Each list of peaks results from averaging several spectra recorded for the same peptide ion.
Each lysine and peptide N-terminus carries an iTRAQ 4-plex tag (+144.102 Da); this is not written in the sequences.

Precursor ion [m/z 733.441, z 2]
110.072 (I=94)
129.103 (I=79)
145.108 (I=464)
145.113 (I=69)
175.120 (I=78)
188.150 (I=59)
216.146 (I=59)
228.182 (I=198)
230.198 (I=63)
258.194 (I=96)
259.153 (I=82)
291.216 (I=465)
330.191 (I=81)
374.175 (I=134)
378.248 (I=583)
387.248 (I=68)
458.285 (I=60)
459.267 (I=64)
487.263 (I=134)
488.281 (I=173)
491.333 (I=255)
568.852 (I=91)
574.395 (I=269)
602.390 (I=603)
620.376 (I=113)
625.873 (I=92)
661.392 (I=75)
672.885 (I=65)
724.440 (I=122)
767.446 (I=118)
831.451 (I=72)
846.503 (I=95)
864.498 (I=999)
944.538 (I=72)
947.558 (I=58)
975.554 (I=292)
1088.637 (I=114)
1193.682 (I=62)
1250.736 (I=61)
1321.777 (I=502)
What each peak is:
291.216 → y1
378.248 → y2
491.333 → y3
620.376 → y4
767.446 → y5
864.498 → y6
568.852 → y7²⁺
1250.736 → y8
625.873 → y8²⁺
216.146 → b1
330.191 → b2
602.390 → b3
846.503 → b5
975.554 → b6
488.281 → b6²⁺
1088.637 → b7
188.150 → a1
574.395 → a3
947.558 → a6
724.440 → prec-H2O²⁺
374.175 → internal PFE
387.248 → internal NK
487.263 → internal PFEI
145.108 → intact tag
Match: ANKPFEISK - confident, 99%
PTMs: only the fixed ones | Formula: C59[13C]9H112N15[15N]3O17 | Calculated mass: 1464.8666 Da | Bonds covered: 8 of 8 | Residues the ladder does not order: none

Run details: The specimen is from Plasmodium falciparum. Fragmentation was done with HCD.